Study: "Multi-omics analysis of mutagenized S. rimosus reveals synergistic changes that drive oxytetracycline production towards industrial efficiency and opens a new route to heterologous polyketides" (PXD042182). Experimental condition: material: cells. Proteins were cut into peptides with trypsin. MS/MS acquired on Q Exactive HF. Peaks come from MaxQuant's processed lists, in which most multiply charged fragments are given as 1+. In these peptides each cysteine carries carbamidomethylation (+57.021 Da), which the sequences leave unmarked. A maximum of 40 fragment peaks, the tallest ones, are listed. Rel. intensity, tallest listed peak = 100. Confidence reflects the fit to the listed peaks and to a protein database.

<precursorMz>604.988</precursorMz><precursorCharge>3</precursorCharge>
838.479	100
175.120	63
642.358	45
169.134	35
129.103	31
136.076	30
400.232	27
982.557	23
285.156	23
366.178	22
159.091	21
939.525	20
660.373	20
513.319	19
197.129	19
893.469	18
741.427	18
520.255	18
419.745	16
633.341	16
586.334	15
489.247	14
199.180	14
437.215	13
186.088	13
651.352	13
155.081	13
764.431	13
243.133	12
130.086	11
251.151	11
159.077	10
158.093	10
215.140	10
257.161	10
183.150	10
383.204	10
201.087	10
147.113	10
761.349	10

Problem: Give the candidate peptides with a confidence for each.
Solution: NGLFEAEITPVEIPQR - confident, 99%

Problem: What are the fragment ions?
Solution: y1-NH3 158.093, int(PV-CO) 169.134, y1 175.120, int(PV) 197.129, int(EA) 201.087, int(IT) 215.140, int(EI) 243.133, y4 2+ 257.161, b3 285.156, y3-NH3 383.204, y3 400.232, y7 2+ 419.745, y4 513.319, y5 642.358, y6 741.427, b7 761.349, y7 838.479, y8 939.525

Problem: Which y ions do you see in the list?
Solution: y1, y3, y4, y5, y6, y7 and y8.

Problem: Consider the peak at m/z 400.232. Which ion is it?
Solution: m/z 400.232 is labelled y3, which refers to the last 3 residues (PQR), charge 1+.

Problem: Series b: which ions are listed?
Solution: b3 and b7.

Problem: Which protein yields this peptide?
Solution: Probable acetyl-CoA acetyltransferase (SRIMR7_12435, A0ABY3Z019), residues 199 to 214.